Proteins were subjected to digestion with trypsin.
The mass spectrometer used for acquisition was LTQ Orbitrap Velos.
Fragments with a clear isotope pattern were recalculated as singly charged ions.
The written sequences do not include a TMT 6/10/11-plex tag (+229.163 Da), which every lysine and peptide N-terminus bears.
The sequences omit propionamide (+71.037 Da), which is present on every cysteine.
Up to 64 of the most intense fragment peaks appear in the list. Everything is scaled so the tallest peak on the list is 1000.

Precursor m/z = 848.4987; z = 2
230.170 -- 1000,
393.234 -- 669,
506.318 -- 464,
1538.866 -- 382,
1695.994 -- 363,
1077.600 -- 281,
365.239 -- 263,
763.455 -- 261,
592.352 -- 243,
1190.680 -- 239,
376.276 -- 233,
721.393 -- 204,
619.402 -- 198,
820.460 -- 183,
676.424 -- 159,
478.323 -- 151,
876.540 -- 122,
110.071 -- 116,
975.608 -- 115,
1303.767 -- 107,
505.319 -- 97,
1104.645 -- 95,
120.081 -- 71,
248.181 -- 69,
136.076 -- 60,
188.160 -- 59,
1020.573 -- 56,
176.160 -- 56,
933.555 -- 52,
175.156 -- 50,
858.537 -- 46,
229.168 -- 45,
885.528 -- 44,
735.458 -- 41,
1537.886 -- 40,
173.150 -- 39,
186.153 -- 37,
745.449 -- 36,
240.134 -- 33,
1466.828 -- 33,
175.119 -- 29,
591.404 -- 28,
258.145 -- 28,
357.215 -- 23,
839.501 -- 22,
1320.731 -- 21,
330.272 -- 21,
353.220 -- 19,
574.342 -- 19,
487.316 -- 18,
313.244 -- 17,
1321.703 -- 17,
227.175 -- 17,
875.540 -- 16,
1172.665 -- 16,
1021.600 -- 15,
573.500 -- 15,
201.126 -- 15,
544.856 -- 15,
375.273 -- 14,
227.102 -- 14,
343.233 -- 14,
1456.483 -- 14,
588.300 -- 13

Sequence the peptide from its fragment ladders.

With a charge of 2+, the precursor at m/z 848.4987 amounts to 1694.983 Da as a neutral molecule.

y fragments, read from the C-terminus, starting with one water and one proton (19.018):
y1 376.276: +357.258 = K(+229.16)
y2 505.319: +129.043 = E
y3 592.352: +87.033 = S
y4 721.393: +129.041 = E
y5 820.460: +99.067 = V
y7 1020.573: +200.113 = a mass that would fit L/I + S, or T + V
y8 1077.600: +57.027 = G
y9 1190.680: +113.080 = L/I
y10 1303.767: +113.087 = L/I
Interval from the last y ion to the full peptide (MH+): 392.22 = Y with the terminal +229.16

Beginning at a proton (1.007), read the b ions from the N-terminus:
b1 393.234: +392.227 = Y with the terminal +229.16
b2 506.318: +113.084 = L/I
b3 619.402: +113.084 = L/I
b4 676.424: +57.022 = G
b5 763.455: +87.031 = S
b6 876.540: +113.085 = L/I
b7 975.608: +99.068 = V
b8 1104.645: +129.037 = E
b10 1320.731: +216.086 = a mass that would fit D + T, or E + S
Beyond the last b ion, up to the whole peptide (MH+, less water): 357.25 = K(+229.16)

The matching peptide is YILGSIVESEK; 1694.986 Da is its calculated mass. Caveat: nothing in these steps tells L from I.

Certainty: 0.99
Matched peaks:
376.276: y1 +K
505.319: y2 +E
592.352: y3 +S
721.393: y4 +E
820.460: y5 +V
1020.573: y7 +SI
1077.600: y8 +G
1190.680: y9 +L
1303.767: y10 +I
393.234: b1 +Y
506.318: b2 +I
619.402: b3 +L
676.424: b4 +G
763.455: b5 +S
876.540: b6 +I
975.608: b7 +V
1104.645: b8 +E
1320.731: b10 +SE
574.342: y3-H2O
1172.665: y9-H2O
745.449: b5-H2O
858.537: b6-H2O
365.239: a1
478.323: a2
591.404: a3
735.458: a5
839.501: prec-H2O++
1695.994: prec
227.175: IL internal
240.134: LGS-H2O internal
258.145: LGS internal
357.215: GSIV internal
136.076: Imm-Y
230.170: cleaved tag